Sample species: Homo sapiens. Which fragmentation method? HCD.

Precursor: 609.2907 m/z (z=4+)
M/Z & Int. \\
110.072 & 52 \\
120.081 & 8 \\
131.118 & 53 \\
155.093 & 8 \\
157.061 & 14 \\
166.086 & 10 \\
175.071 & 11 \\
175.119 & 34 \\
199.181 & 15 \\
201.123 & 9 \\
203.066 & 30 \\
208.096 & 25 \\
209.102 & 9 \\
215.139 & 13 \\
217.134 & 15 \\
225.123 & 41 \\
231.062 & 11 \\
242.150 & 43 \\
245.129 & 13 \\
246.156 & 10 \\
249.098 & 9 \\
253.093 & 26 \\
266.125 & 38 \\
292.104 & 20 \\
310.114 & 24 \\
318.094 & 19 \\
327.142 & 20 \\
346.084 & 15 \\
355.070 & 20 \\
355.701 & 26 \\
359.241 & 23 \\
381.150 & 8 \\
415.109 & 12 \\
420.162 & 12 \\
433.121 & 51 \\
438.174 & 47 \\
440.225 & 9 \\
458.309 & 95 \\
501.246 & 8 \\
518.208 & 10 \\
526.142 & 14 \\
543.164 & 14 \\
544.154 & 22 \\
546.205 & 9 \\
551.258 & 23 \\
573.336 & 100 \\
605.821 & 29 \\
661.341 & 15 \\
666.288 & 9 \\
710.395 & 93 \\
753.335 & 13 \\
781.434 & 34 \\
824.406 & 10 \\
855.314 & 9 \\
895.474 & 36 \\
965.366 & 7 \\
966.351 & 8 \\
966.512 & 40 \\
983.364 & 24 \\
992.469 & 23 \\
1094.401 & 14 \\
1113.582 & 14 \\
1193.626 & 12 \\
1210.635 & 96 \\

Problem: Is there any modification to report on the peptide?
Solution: Negative.

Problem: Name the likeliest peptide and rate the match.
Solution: IQSDDDIGDHQPFANAHDVLAR
Estimated probability: 99%

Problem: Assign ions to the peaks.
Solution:
- 175.119: y(1)
- 246.156: y(2)
- 359.241: y(3)
- 458.309: y(4)
- 573.336: y(5)
- 710.395: y(6)
- 355.701: y(6)²⁺
- 781.434: y(7)
- 895.474: y(8)
- 966.512: y(9)
- 1113.582: y(10)
- 1210.635: y(11)
- 605.821: y(11)²⁺
- 824.406: y(15)²⁺
- 242.150: b(2)
- 661.341: y(12)-NH3²⁺
- 225.123: b(2)-NH3
- 175.071: internal SD-CO
- 203.066: internal SD
- 209.102: internal AH
- 217.134: internal PF-CO
- 231.062: internal DD
- 245.129: internal PF
- 253.093: internal DH
- 266.125: internal HQ
- 310.114: internal GDH
- 318.094: internal SDD
- 381.150: internal DHQ
- 433.121: internal SDDD
- 438.174: internal GDHQ
- 501.246: internal PFANA
- 110.072: Imm-H
- 120.081: Imm-F

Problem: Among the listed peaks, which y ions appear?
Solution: y1, y2, y3, y4, y5, y6, y7, y8, y9, y10, y11 and y15.

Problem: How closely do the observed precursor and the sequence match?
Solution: With a calculated m/z of 609.2900, the error comes to +1.1 ppm.